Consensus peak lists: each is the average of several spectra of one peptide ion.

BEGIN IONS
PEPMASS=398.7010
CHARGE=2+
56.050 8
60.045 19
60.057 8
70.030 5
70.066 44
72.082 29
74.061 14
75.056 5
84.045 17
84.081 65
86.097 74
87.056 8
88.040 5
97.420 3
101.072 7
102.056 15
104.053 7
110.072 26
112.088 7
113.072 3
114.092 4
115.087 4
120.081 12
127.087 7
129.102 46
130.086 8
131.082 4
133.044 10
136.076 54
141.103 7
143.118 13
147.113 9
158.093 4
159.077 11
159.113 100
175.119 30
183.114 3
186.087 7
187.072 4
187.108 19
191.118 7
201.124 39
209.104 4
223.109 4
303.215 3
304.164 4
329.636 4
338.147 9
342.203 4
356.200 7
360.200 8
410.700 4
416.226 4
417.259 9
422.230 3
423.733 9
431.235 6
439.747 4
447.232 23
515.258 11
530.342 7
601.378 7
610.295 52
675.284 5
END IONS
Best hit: SVYSGQR
Confidence: 0.98
Calculated mass: 795.3875 Da
Share of listed intensity explained: 38%
Taxon: Escherichia coli
Order taken from the database: S1-V2, G5-Q6
Labelled peaks: 159.113: a2+, 136.076: imm. Y, 610.295: y5+, 175.119: y1+, 72.082: imm. V, 447.232: y4+, 60.045: a1+, 187.108: b2+, 84.045: imm. Q-NH3, 360.200: y3+, 101.072: imm. Q, 112.088: imm. R-NH3, 158.093: y1-NH3+

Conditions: Sample from Escherichia coli. Fragmented by HCD.